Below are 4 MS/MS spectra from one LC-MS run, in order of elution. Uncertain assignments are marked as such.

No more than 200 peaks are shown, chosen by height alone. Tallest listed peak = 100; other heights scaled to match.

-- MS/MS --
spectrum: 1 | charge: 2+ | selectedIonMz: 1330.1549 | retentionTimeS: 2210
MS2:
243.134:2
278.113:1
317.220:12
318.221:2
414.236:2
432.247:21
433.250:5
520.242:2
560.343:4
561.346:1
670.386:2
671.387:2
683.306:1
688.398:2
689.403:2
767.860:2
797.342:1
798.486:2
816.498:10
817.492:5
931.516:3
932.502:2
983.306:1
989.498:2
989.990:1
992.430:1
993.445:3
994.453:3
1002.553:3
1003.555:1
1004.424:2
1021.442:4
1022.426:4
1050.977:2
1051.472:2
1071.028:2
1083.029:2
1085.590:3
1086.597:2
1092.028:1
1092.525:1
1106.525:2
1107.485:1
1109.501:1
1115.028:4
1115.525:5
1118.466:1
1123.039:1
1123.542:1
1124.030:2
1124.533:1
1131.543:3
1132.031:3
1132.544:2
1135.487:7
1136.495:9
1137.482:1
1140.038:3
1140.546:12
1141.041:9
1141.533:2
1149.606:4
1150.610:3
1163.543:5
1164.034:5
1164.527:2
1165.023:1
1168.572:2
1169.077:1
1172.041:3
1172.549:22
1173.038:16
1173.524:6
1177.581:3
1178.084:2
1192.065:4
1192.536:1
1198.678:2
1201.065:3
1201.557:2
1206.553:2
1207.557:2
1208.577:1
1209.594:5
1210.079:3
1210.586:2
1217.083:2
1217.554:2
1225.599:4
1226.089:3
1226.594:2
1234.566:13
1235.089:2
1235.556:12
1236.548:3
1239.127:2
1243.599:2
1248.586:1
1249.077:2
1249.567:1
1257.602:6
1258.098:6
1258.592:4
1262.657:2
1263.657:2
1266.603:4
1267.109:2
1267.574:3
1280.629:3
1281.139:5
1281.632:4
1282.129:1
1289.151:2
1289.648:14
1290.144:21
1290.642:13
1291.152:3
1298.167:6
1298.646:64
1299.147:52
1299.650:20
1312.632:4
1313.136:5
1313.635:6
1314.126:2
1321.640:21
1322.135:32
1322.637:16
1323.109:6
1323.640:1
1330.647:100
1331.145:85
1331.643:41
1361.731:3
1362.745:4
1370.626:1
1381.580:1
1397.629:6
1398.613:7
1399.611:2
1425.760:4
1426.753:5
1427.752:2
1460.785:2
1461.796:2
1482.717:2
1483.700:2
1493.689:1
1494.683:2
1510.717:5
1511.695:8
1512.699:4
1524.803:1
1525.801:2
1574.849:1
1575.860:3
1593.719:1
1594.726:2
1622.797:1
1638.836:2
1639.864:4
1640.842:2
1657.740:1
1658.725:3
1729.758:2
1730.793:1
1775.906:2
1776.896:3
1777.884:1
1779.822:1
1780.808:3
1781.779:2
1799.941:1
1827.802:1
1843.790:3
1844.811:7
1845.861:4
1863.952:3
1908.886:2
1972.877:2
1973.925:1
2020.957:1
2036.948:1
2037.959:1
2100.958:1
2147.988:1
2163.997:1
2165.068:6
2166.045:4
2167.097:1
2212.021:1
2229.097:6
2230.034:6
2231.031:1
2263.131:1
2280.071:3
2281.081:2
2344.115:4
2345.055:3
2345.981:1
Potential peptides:
1) LEYNYNSHNVYIM(+15.99)ADKQKN(+0.98)GIK [very strong]
Precursor error: +7.7 ppm | Order taken from the database: L1-E2, Y3-N4, G20-K22
Matched peaks:
* 243.134 = b2+
* 317.220 = y3+
* 318.221 = y3+ 13C
* 414.236 = y4-H2O+
* 432.247 = y4+
* 433.250 = y4+ 13C
* 520.242 = b4+
* 560.343 = y5+
* 561.346 = y5+ 13C
* 671.387 = y6-NH3+
* 683.306 = b5+
* 688.398 = y6+
* 689.403 = y6+ 13C
* 797.342 = b6+
* 816.498 = y7+
* 931.516 = y8+
* 993.445 = a8+
* 994.453 = a8+ 13C
* 1002.553 = y9+
* 1003.555 = y9+ 13C
* 1004.424 = b8-NH3+
* 1021.442 = b8+
* 1107.485 = a9+
* 1118.466 = b9-NH3+
* 1135.487 = b9+
* 1136.495 = b9+ 13C
* 1149.606 = y10+
* 1150.610 = y10+ 13C
* 1163.543 = b19-NH3++
* 1172.041 = b19++
* 1192.065 = b20-NH3++
* 1198.678 = y11-CH4SO+
* 1206.553 = a10+
* 1207.557 = a10+ 13C
* 1234.566 = b10+
* 1248.586 = b21-NH3++
* 1249.077 = b21-NH3++ 13C
* 1262.657 = y11+
* 1263.657 = y11+ 13C
* 1321.640 = precursor-NH3++
* 1322.135 = precursor-NH3++ 13C
* 1322.637 = precursor-NH3++ 13C2
* 1397.629 = b11+
* 1425.760 = y12+
* 1426.753 = y12+ 13C
* 1427.752 = y12+ 13C2
* 1493.689 = b12-NH3+
* 1494.683 = b12-NH3+ 13C
* 1510.717 = b12+
* 1524.803 = y13+
* 1525.801 = y13+ 13C
* 1638.836 = y14+
* 1657.740 = b13+
* 1775.906 = y15+
* 1776.896 = y15+ 13C
* 1843.790 = b15+

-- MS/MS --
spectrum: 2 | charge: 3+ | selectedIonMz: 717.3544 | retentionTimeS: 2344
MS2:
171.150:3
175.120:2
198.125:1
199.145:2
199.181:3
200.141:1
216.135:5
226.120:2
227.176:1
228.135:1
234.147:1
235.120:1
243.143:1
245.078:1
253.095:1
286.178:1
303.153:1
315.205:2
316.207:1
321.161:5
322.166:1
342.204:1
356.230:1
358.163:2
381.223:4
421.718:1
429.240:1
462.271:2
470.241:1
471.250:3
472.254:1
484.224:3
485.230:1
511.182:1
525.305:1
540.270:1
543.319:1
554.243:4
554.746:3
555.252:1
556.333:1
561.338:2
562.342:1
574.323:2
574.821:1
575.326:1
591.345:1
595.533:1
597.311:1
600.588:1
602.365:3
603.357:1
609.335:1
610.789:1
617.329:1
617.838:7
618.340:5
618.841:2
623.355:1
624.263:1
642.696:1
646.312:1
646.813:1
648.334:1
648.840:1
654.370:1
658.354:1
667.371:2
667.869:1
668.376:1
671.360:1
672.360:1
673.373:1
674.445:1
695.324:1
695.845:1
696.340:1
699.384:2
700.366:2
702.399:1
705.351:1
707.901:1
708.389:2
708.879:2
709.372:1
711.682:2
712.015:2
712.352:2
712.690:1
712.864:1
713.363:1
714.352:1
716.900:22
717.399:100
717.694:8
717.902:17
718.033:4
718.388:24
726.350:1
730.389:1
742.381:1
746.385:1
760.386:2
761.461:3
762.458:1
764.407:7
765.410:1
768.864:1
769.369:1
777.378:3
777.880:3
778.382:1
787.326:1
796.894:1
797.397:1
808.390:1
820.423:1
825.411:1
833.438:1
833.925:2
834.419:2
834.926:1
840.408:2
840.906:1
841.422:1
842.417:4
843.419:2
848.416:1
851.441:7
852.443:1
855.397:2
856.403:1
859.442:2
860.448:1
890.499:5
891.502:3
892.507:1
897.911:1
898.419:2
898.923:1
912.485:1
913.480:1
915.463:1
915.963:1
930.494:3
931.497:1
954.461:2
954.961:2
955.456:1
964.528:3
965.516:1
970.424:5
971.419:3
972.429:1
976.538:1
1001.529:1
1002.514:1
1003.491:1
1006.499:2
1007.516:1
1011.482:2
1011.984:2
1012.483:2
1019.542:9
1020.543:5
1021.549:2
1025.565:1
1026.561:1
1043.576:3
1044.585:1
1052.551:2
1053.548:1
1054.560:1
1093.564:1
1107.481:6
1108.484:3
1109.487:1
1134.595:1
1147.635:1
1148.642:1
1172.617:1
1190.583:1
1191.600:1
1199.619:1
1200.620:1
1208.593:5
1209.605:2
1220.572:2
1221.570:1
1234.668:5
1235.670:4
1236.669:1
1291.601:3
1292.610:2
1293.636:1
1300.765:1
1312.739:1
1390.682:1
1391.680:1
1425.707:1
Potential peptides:
1) KNLDSTTVAIHDEEIYC(+71.04)K [moderate]
Matched peaks:
* 226.120 = b2-NH3+
* 243.143 = b2+
* 321.161 = y2+
* 322.166 = y2+ 13C
* 356.230 = b3+
* 421.718 = b8-NH3++
* 471.250 = b4+
* 472.254 = b4+ 13C
* 484.224 = y3+
* 485.230 = y3+ 13C
* 511.182 = internal HDEE
* 540.270 = b5-H2O+
* 554.243 = y8++
* 554.746 = y8++ 13C
* 555.252 = y8++ 13C2
* 597.311 = y4+
* 610.789 = y9++
* 646.312 = y10++
* 646.813 = y10++ 13C
* 648.334 = b12++
* 648.840 = b12++ 13C
* 695.845 = y11++
* 711.682 = precursor-NH3+++
* 712.015 = precursor-NH3+++ 13C
* 712.352 = precursor-NH3+++ 13C2
* 712.690 = precursor-NH3+++ 13C3
* 712.864 = b13++
* 713.363 = b13++ 13C
* 726.350 = y5+
* 742.381 = b7-H2O+
* 760.386 = b7+
* 768.864 = b14-NH3++
* 769.369 = b14-NH3++ 13C
* 777.378 = b14++
* 777.880 = b14++ 13C
* 778.382 = b14++ 13C2
* 796.894 = y13++
* 797.397 = y13++ 13C
* 825.411 = b15-NH3++
* 833.925 = b15++
* 834.419 = b15++ 13C
* 834.926 = b15++ 13C2
* 840.408 = y14++
* 840.906 = y14++ 13C
* 842.417 = b8-NH3+
* 843.419 = b8-NH3+ 13C
* 855.397 = y6+
* 856.403 = y6+ 13C
* 859.442 = b8+
* 860.448 = b8+ 13C
* 897.911 = y15++
* 898.419 = y15++ 13C
* 898.923 = y15++ 13C2
* 912.485 = b9-H2O+
* 915.463 = b16++
* 915.963 = b16++ 13C
* 930.494 = b9+
* 931.497 = b9+ 13C
* 954.461 = y16++
* 954.961 = y16++ 13C
* 955.456 = y16++ 13C2
* 970.424 = y7+
* 971.419 = y7+ 13C
* 972.429 = y7+ 13C2
* 1011.482 = y17++
* 1011.984 = y17++ 13C
* 1012.483 = y17++ 13C2
* 1025.565 = b10-H2O+
* 1026.561 = b10-H2O+ 13C
* 1043.576 = b10+
* 1044.585 = b10+ 13C
* 1107.481 = y8+
* 1108.484 = y8+ 13C
* 1109.487 = y8+ 13C2
* 1220.572 = y9+
* 1221.570 = y9+ 13C
* 1291.601 = y10+
* 1292.610 = y10+ 13C
* 1390.682 = y11+
* 1391.680 = y11+ 13C

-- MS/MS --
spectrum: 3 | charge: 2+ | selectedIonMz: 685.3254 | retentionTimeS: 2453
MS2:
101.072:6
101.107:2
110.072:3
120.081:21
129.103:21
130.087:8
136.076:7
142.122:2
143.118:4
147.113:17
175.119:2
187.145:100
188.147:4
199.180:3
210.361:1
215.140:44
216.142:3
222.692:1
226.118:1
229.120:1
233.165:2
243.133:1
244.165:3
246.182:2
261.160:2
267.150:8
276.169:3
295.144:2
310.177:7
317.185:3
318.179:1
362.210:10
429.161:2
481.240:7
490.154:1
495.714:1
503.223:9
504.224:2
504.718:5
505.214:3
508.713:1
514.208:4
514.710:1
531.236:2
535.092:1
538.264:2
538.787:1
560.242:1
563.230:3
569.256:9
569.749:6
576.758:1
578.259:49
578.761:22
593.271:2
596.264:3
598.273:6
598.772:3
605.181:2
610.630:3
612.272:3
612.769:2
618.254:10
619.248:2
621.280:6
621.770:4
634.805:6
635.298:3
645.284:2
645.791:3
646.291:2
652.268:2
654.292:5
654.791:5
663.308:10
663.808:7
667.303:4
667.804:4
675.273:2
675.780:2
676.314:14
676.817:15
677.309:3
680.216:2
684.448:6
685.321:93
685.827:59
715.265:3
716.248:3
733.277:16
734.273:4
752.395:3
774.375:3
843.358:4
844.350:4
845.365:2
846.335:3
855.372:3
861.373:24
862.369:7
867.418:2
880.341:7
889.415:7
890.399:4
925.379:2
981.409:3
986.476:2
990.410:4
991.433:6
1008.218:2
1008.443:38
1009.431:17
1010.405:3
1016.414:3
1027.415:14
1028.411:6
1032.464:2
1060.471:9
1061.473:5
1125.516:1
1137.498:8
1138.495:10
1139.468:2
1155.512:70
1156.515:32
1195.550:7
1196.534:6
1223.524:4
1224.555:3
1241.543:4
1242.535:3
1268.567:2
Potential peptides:
1) TIFFKDDGNYK and a sodium ion in place of a proton (+21.982 Da), position not fixed by the fragments [strong]
Matched peaks:
* 101.107 = K immonium
* 120.081 = F immonium
* 129.103 = y1-H2O+
* 130.087 = y1-NH3+
* 136.076 = Y immonium
* 147.113 = y1+
* 187.145 = a2+
* 188.147 = a2+ 13C
* 215.140 = b2+
* 216.142 = b2+ 13C
* 233.165 = internal IF-CO
* 261.160 = internal IF
* 267.150 = internal FF-CO
* 276.169 = internal FK
* 295.144 = internal FF
* 310.177 = y2+
* 362.210 = b3+
* 481.240 = y4+
* 495.714 = y8-H2O++
* 504.718 = y8++
* 538.264 = internal FFKD
* 569.256 = y9-H2O++
* 569.749 = y9-NH3++
* 578.259 = y9++
* 578.761 = y9++ 13C
* 612.272 = b10++
* 612.769 = b10++ 13C
* 618.254 = y5+
* 634.805 = y10++
* 676.314 = precursor-H2O++
* 676.817 = precursor-NH3++
* 685.321 = precursor++
* 685.827 = precursor++ 13C
* 715.265 = y6-H2O+
* 716.248 = y6-NH3+
* 733.277 = y6+
* 752.395 = b6+
* 843.358 = y7-H2O+
* 844.350 = y7-NH3+
* 861.373 = y7+
* 862.369 = y7+ 13C
* 889.415 = b7+
* 991.433 = y8-NH3+
* 1008.443 = y8+
* 1060.471 = b9+
* 1061.473 = b9+ 13C
* 1137.498 = y9-H2O+
* 1138.495 = y9-NH3+
* 1155.512 = y9+
* 1156.515 = y9+ 13C
* 1195.550 = a10+
* 1223.524 = b10+

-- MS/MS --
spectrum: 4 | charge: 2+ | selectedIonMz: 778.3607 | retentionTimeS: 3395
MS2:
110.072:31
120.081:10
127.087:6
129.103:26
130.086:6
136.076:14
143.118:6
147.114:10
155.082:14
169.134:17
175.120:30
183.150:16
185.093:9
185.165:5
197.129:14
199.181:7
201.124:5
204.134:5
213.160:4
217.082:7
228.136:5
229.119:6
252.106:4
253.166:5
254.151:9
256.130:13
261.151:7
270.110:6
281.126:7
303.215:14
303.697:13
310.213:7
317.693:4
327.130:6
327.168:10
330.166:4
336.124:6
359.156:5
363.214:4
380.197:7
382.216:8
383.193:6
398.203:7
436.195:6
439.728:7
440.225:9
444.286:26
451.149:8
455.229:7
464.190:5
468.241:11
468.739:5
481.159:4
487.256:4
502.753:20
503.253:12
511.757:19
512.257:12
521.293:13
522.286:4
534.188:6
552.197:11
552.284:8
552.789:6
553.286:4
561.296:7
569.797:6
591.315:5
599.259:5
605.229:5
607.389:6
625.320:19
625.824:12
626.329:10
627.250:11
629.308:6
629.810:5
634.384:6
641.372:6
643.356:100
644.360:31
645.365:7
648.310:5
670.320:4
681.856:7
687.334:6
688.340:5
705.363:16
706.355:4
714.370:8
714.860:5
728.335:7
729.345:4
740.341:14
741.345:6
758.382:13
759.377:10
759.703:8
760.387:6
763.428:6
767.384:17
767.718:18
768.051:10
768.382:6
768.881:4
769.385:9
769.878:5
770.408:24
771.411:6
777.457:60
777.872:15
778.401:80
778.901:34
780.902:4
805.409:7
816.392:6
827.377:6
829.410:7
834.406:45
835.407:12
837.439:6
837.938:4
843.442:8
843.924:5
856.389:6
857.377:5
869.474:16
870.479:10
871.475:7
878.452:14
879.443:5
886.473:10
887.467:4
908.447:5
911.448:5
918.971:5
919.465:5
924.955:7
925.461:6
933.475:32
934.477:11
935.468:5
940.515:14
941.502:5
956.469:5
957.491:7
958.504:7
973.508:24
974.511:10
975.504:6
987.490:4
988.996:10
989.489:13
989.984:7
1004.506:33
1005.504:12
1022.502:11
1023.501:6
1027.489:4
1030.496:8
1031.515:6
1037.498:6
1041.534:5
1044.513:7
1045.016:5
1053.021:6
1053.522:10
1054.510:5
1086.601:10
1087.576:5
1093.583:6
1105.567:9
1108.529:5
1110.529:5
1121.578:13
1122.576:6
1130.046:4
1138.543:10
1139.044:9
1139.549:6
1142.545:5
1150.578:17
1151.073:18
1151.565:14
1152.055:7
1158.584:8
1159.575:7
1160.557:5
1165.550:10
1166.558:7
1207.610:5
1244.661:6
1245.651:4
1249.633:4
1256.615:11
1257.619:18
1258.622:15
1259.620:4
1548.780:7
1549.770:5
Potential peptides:
1) AC(+47.98)LDTAVENM(+15.99)PSLK [strong]
Precursor error: +10.5 ppm | Order taken from the database: A1-L3, P11-L13
Matched peaks:
* 129.103 = y1-H2O+
* 130.086 = y1-NH3+
* 147.114 = y1+
* 336.124 = b3+
* 444.286 = y4+
* 451.149 = b4+
* 502.753 = y9++
* 503.253 = y9++ 13C
* 534.188 = b5-H2O+
* 552.197 = b5+
* 591.315 = y5+
* 605.229 = b6-H2O+
* 705.363 = y6+
* 770.408 = y7-CH4SO+
* 771.411 = y7-CH4SO+ 13C
* 816.392 = y7-H2O+
* 834.406 = y7+
* 835.407 = y7+ 13C
* 869.474 = y8-CH4SO+
* 870.479 = y8-CH4SO+ 13C
* 871.475 = y8-CH4SO+ 13C2
* 933.475 = y8+
* 934.477 = y8+ 13C
* 940.515 = y9-CH4SO+
* 987.490 = y9-NH3+
* 1004.506 = y9+
* 1005.504 = y9+ 13C
* 1105.567 = y10+

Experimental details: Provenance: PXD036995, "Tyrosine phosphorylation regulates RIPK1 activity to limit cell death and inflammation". The specimen is from Homo sapiens. Recorded for this sample: strain: HEK293T; material: cells; genotype: overexpression of Flag-tagged human RIPK1; treatment: anti-Flag pull-down of Flag-RIPK1; extract: anti-Flag immunoprecipitate, in-gel tryptic digest. Proteolysis: trypsin. The peptide ions were fragmented by HCD; the mass spectrometer was Orbitrap Fusion.